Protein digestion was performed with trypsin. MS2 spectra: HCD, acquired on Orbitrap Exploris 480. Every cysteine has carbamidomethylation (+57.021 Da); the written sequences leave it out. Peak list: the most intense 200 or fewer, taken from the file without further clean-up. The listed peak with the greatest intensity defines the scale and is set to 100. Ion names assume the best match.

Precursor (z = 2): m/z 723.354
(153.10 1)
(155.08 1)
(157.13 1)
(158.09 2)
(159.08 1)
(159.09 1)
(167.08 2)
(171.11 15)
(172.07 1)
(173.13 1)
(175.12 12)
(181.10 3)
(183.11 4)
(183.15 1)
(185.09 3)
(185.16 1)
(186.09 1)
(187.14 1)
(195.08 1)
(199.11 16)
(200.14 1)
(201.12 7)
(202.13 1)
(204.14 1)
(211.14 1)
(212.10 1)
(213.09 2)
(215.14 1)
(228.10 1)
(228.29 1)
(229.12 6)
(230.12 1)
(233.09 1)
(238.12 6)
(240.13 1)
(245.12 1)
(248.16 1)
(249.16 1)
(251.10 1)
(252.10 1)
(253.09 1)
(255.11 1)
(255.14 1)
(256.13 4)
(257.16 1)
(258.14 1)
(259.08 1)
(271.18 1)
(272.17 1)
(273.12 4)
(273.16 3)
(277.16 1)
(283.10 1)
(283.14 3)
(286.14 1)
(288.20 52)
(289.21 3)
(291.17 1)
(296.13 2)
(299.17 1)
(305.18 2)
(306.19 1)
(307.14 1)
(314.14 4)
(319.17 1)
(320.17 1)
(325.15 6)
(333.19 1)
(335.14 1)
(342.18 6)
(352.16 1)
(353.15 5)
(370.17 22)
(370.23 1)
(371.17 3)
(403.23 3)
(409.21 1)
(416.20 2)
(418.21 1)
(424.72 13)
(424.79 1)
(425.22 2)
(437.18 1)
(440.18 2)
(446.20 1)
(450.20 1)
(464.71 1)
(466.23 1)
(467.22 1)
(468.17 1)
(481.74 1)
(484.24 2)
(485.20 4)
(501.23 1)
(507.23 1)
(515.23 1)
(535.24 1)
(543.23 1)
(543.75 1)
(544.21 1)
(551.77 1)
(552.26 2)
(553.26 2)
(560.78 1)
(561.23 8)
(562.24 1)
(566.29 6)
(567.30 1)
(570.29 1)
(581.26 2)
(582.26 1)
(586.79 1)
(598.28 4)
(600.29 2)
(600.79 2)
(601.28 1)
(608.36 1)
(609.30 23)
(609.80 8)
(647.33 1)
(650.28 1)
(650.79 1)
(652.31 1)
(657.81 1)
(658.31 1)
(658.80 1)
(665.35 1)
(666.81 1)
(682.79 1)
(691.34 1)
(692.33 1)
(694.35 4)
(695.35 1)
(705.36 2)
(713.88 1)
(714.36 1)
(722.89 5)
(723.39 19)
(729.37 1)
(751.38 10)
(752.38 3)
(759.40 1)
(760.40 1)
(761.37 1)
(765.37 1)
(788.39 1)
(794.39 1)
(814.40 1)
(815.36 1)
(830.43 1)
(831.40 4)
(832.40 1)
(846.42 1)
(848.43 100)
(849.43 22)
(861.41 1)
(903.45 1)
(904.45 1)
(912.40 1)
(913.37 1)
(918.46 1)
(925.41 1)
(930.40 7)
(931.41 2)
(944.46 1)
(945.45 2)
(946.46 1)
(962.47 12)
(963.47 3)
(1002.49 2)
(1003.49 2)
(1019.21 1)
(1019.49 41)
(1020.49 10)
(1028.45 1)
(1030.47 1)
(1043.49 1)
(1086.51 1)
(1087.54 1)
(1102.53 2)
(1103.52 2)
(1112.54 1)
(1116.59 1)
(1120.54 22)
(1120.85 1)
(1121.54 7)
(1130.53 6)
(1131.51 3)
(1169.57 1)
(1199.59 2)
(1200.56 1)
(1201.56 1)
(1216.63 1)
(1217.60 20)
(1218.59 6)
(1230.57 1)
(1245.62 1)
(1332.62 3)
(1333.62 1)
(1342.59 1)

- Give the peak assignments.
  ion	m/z
y7	848.43
y2	288.20
y9	1019.49
y11^2	609.30
y7+i	849.43
internal PTGN	370.17
y10	1120.54
y11	1217.60
internal PT	199.11
internal PT-CO	171.11
y7^2	424.72
y1	175.12
y8	962.47
y6	751.38
y9+i	1020.49
internal PGQYD	561.23
y11^2+i	609.80
y10+i	1121.54
a2	201.12
b2	229.12
internal PTG-H2O	238.12
y4	566.29
internal PTG	256.13
b6	598.28
y7-NH3	831.40
internal TGN	273.12
y5	694.35
internal DPT	314.14
y8+i	963.47
internal PT-H2O	181.10
y2+i	289.21
y3	403.23
internal PGQ	283.14
internal DP-CO	185.09
y6+i	752.38
y12	1332.62
y8-NH3	945.45
y11-NH3^2	600.79
b6-NH3	581.26
y7^2+i	425.22
internal DP	213.09
internal DPT-H2O	296.13
y10-NH3	1103.52
y10-H2O	1102.53
y7-NH3^2	416.20
b5	484.24
y10-NH3^2	552.26
y11-H2O^2	600.29
y1-NH3	158.09
y11-H2O	1199.59
y2-NH3	271.18
y12^2	666.81
internal TG	159.08
y11-NH3	1200.56
internal PGQYD+i	562.24
y12-NH3^2	658.31
b5-H2O	466.23
internal TGN-H2O	255.11
y8^2	481.74
y12+i	1333.62
y7-NH3+i	832.40
y4+i	567.30
internal PG	155.08
internal GN	172.07
b10	1043.49
b6-NH3+i	582.26
y10-H2O^2	551.77
y8-H2O	944.46
internal GQ	186.09
internal PTGNP	467.22
y12-NH3^2+i	658.80
y8-NH3+i	946.46
internal NP	212.10
y11-NH3+i	1201.56
y10^2	560.78
y12-H2O^2	657.81
a6	570.29
a2+i	202.13
b4-H2O	409.21
internal PGQY	446.20

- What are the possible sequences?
  IDPTGNPGQYDIR, very high, 99%